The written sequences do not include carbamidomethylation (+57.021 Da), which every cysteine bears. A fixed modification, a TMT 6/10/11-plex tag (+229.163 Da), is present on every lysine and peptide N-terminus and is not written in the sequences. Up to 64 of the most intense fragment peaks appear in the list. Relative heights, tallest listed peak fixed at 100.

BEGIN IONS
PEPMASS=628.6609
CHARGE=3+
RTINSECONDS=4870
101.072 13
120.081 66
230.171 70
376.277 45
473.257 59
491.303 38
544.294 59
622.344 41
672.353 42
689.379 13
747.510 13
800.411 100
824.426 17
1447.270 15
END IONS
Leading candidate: DQAQQIFAMMDK, 99%
Mods: only the fixed ones | Theoretical neutral mass: 1882.9687 Da | Mass error: -4.1 ppm | Share of listed intensity explained: 93% | Backbone bonds with an ion: 8 of 11 | From protein: Calcyphosine-like (capsla, Q566U3) | Position in protein: 58-69 | Taxon: Danio rerio | Precursor neutral mass: 1882.961 Da | Residues whose order the peaks leave open: D1-Q2, I6-F7, A8-M9
Peak identities: 800.411 [b5] | 230.171 [intact tag] | 120.081 [Imm-F] | 544.294 [b3] | 473.257 [b2] | 376.277 [y1] | 672.353 [b4] | 622.344 [y3] | 491.303 [y2] | 824.426 [y5] | 101.072 [Imm-Q]

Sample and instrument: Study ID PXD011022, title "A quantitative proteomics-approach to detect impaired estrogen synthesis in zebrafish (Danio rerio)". The origin of the sample is Danio rerio. Zebrafish were exposed for 21 days to the aromatase inhibitor fadrozole at 0, 0.1, 1 and 10 µg/L in a fish short-term reproduction assay to link aromatase inhibition with reproductive effects. Liver and gonad proteomes of each sex were quantified by TMT-6plex, with the dose groups and replicates pooled into one multiplexed run per tissue. Experimental condition: material: testis; time: 21 days exposure. Cleavage enzyme: trypsin. Spectra from Q Exactive.